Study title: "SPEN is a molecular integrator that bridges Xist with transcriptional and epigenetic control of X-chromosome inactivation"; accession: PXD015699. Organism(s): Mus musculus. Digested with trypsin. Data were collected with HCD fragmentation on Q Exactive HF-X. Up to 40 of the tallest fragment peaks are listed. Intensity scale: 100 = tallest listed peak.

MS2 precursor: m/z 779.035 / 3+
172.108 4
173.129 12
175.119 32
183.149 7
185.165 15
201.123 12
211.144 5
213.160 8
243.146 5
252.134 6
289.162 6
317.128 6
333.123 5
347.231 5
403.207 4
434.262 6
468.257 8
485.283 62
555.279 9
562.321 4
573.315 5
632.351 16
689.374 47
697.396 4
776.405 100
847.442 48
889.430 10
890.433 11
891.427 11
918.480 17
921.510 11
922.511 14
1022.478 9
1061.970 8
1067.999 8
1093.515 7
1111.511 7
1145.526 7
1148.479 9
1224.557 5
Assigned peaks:
  175.119 y1 +R
  434.262 y3 +MK
  889.430 y15 2+
  1067.999 y18 2+ +EVE
  1111.511 y19 2+ +S
  201.123 b2 +IS
  555.279 b9 2+
  1022.478 y9-H2O
  173.129 a2
Sequences that fit:
1. ISEVEPKYYADGEDAYAMKR | 90%
Chemical formula: C103H155N25O35S
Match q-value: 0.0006
Source protein: N-alpha-acetyltransferase 10 (Naa10, Q9QY36)
Protein positions: 130-149
Organism: Mus musculus
Neutral mass: 2334.083 Da